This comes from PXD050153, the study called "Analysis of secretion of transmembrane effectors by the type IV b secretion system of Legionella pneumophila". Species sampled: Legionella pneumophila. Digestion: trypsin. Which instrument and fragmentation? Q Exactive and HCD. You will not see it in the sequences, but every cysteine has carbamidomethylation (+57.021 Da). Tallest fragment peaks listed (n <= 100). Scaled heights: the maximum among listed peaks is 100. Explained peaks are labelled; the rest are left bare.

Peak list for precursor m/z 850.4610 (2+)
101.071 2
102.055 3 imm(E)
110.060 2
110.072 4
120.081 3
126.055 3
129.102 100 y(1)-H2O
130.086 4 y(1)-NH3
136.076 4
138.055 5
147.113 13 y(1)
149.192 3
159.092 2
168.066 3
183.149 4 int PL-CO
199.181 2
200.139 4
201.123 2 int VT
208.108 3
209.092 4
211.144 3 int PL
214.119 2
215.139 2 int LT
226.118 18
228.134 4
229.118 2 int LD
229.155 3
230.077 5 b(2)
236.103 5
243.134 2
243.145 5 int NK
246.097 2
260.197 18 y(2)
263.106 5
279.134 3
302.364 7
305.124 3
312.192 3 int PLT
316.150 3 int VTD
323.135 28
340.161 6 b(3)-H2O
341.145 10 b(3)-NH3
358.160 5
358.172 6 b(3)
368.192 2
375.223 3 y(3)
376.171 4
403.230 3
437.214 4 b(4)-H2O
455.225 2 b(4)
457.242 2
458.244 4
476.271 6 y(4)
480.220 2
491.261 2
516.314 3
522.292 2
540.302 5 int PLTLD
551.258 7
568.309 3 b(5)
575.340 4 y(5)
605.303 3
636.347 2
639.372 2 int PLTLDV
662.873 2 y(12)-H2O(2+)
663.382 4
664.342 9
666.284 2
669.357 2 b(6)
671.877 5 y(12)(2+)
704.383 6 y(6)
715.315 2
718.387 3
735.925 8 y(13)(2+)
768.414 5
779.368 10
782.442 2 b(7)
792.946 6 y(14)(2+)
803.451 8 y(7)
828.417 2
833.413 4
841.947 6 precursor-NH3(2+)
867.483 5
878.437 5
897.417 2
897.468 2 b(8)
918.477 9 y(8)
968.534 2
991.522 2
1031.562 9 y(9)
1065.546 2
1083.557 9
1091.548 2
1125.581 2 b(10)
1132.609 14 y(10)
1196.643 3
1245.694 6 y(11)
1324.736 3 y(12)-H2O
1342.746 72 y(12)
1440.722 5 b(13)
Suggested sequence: DNKPLTLDVEVTDIK, 0.99
PTMs: none; Elemental formula: C74H126N18O27; Calculated mass: 1698.9040 Da; Mass error: +2.0 ppm; Observed mass: 1698.907 Da; Residues whose order the peaks leave open: none